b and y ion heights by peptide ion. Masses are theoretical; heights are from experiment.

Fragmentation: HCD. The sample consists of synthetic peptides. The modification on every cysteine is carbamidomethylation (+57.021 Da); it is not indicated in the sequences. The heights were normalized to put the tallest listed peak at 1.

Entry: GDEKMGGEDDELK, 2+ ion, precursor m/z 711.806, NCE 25
147.113; 0.133 y1 / 260.197; 0.133 y2 / 430.193; 0.067 b4
504.266; 0.067 y4 / 561.234; 0.333 b5 / 625.782; 1.000 y11^2
805.357; 0.067 y7 / 862.379; 0.533 y8 / 919.346; 0.067 b9
993.419; 0.533 y9 / 1163.416; 0.133 b11 / 1276.500; 0.133 b12

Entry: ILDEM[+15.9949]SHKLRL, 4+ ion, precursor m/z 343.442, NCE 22
227.175; 0.030 b2 / 265.195; 0.020 y4^2 / 288.203; 0.020 y2
333.724; 0.030 y5^2 / 342.202; 0.030 b3 / 343.855; 0.020 y8^3
377.240; 0.090 y6^2 / 382.197; 0.260 y9^3 / 401.287; 0.040 y3
413.889; 0.060 b10^3 / 419.892; 0.610 y10^3 / 450.758; 0.100 y7^2
471.245; 0.010 b4 / 515.279; 0.280 y8^2 / 529.382; 0.040 y4
572.793; 1.000 y9^2 / 753.473; 0.010 y6

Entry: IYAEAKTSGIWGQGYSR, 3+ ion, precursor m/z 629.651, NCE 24
175.119; 0.020 y1 / 262.151; 0.020 y2 / 277.155; 0.230 b2
334.162; 0.010 y6^2 / 348.192; 0.050 b3 / 425.214; 0.030 y3
427.201; 0.180 y7^2 / 477.234; 0.020 b4 / 482.236; 0.180 y4
517.779; 0.010 b10^2 / 548.271; 0.020 b5 / 610.294; 0.100 y5
610.819; 0.040 b11^2 / 639.330; 0.030 b12^2 / 667.316; 0.380 y6
670.341; 0.050 y12^2 / 705.860; 0.130 y13^2 / 770.381; 0.130 y14^2
777.414; 0.010 b7 / 805.900; 1.000 y15^2 / 853.395; 0.210 y7
887.431; 0.270 y16^2 / 921.468; 0.080 b9 / 1023.501; 0.020 y9
1034.552; 0.170 b10 / 1110.533; 0.030 y10 / 1211.580; 0.040 y11
1220.631; 0.020 b11

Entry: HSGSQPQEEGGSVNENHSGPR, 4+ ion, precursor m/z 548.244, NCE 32
225.098; 0.130 b2 / 249.109; 0.030 b5^2 / 272.172; 0.040 y2
282.120; 0.050 b3 / 297.635; 0.050 b6^2 / 329.193; 0.120 y3
334.167; 0.020 y6^2 / 361.664; 0.030 b7^2 / 366.176; 0.030 y10^3
369.152; 0.110 b4 / 398.688; 0.020 y7^2 / 416.225; 0.190 y4
426.186; 0.050 b8^2 / 447.204; 0.030 y13^3 / 455.710; 0.200 y8^2
497.210; 1.000 b5 / 505.244; 0.130 y9^2 / 548.760; 0.120 y10^2
553.284; 0.100 y5 / 565.256; 0.160 y16^3 / 577.271; 0.150 y11^2
594.263; 0.030 b6 / 605.782; 0.470 y12^2 / 667.327; 0.130 y6
670.303; 0.250 y13^2 / 722.322; 0.100 b7 / 734.824; 0.230 y14^2
796.370; 0.120 y7 / 798.854; 0.020 y15^2 / 847.380; 0.030 y16^2
851.364; 0.060 b8 / 910.413; 0.330 y8 / 911.409; 0.130 y17^2
1009.481; 0.040 y9 / 1096.513; 0.030 y10 / 1210.556; 0.050 y12

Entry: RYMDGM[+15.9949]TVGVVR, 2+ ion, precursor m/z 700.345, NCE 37
175.119; 0.602 y1 / 274.187; 0.051 y2 / 320.172; 0.041 b2
373.256; 0.020 y3 / 430.277; 0.051 y4 / 451.212; 0.071 b3
529.346; 0.377 y5 / 566.239; 1.000 b4 / 623.261; 0.051 b5
630.393; 0.112 y6 / 834.450; 0.122 y8 / 871.344; 0.031 b7
949.477; 0.010 y9 / 970.412; 0.010 b8 / 1027.434; 0.082 b9
1126.502; 0.051 b10

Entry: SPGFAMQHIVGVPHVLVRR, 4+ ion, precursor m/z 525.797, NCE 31
175.119; 0.170 y1 / 185.092; 0.230 b2 / 242.114; 0.130 b3
321.724; 0.020 y5^2 / 389.182; 0.020 b4 / 428.692; 0.070 b8^2
438.780; 0.220 y7^2 / 460.219; 0.030 b5 / 461.289; 0.150 y12^3
485.234; 0.030 b9^2 / 488.314; 0.030 y8^2 / 516.825; 0.350 y9^2
543.373; 0.090 y4 / 547.656; 0.100 y14^3 / 566.359; 1.000 y10^2
571.335; 0.330 y15^3 / 620.358; 0.230 y16^3 / 622.901; 0.560 y11^2
639.365; 0.790 y17^3 / 642.441; 0.040 y5 / 671.716; 0.060 y18^3
691.431; 0.450 y12^2 / 719.318; 0.030 b7 / 755.460; 0.160 y13^2
820.980; 0.100 y14^2 / 876.553; 0.040 y7

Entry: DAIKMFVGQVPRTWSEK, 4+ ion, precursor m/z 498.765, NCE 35
147.113; 0.330 y1 / 187.071; 0.190 b2 / 276.155; 0.090 y2
300.155; 0.080 b3 / 363.187; 0.060 y3 / 428.250; 0.060 b4
452.238; 0.380 y7^2 / 501.772; 0.230 y8^2 / 559.291; 0.220 b5
564.968; 0.100 y14^3 / 565.801; 0.090 y9^2 / 594.312; 1.000 y10^2
602.663; 0.030 y15^3 / 626.342; 0.020 y16^3 / 643.846; 0.230 y11^2
650.314; 0.010 y5 / 706.359; 0.220 b6 / 717.380; 0.140 y12^2
782.901; 0.200 y13^2 / 806.416; 0.010 y6 / 846.948; 0.020 y14^2
903.468; 0.210 y7 / 1002.537; 0.040 y8 / 1187.617; 0.020 y10

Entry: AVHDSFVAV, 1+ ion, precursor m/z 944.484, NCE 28
308.172; 0.260 b3 / 423.199; 0.240 b4 / 510.231; 0.320 b5
657.299; 0.760 b6 / 756.367; 1.000 b7 / 774.378; 0.170 y7
827.405; 0.490 b8

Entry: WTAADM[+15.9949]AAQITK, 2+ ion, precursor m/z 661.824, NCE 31
147.113; 0.270 y1 / 248.160; 0.430 y2 / 288.134; 0.450 b2
359.171; 0.120 b3 / 361.245; 0.220 y3 / 389.710; 0.040 y7^2
430.208; 0.030 b4 / 447.223; 0.090 y8^2 / 482.742; 0.040 y9^2
489.303; 0.190 y4 / 518.261; 0.070 y10^2 / 545.235; 0.040 b5
560.340; 0.240 y5 / 568.784; 0.080 y11^2 / 631.377; 0.260 y6
778.413; 0.230 y7 / 893.440; 0.390 y8 / 964.477; 0.500 y9
1035.514; 1.000 y10 / 1136.562; 0.310 y11